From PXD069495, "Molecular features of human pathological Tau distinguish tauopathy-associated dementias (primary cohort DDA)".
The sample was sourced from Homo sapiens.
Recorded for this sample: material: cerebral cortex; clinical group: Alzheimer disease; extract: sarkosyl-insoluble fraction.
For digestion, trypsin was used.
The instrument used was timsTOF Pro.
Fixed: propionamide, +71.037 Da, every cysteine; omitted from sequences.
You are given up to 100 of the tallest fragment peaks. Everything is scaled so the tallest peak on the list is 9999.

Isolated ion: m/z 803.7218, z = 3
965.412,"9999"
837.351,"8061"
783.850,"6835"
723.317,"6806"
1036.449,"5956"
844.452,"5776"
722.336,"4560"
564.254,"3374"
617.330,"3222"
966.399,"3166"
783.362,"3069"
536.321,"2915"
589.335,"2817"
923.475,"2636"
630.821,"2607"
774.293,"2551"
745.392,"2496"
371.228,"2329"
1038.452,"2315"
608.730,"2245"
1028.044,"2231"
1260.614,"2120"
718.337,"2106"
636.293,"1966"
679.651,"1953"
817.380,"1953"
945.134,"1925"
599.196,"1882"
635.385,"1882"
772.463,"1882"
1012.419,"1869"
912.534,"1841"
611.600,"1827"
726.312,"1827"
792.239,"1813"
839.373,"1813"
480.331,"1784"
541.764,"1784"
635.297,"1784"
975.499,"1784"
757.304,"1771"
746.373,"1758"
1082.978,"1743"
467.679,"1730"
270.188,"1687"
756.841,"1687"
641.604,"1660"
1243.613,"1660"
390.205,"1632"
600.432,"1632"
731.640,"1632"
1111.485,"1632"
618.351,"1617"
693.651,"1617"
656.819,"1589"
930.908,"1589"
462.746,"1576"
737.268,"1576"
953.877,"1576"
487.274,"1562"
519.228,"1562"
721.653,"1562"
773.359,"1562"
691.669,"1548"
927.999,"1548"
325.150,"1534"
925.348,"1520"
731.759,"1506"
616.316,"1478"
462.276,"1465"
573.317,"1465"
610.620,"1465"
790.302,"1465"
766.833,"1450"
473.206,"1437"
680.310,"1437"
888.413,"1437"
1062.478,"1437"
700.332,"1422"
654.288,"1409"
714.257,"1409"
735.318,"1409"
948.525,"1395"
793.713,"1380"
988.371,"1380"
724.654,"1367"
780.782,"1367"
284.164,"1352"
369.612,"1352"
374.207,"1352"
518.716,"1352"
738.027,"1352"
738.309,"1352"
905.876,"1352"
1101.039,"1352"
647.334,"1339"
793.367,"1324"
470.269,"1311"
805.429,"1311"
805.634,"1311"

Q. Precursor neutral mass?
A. 2408.144 Da, obtained as 3 × (m/z − 1.00728).

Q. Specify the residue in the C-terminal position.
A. Arginine, symbol R.

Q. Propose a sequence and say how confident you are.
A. VEQLFQVMN(+0.98)GILAQDSACSQR
Probability correct: 0.95

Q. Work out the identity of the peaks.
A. y3 (390.205) | y4 (564.254) | y5 (635.297) | y6 (722.336) | y7 (837.351) | y8 (965.412) | y9 (1036.449) | y14++ (783.362) | b4 (470.269) | b5 (617.330) | b6 (745.392) | b7 (844.452) | b8 (975.499) | b11 (1260.614) | y16-NH3++ (888.413) | b11-NH3 (1243.613) | a5 (589.335)

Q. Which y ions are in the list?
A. y3, y4, y5, y6, y7, y8, y9 and y14.

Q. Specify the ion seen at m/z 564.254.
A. The annotation at m/z 564.254 is y4, which stands for the last 4 residues (CSQR), charge 1+.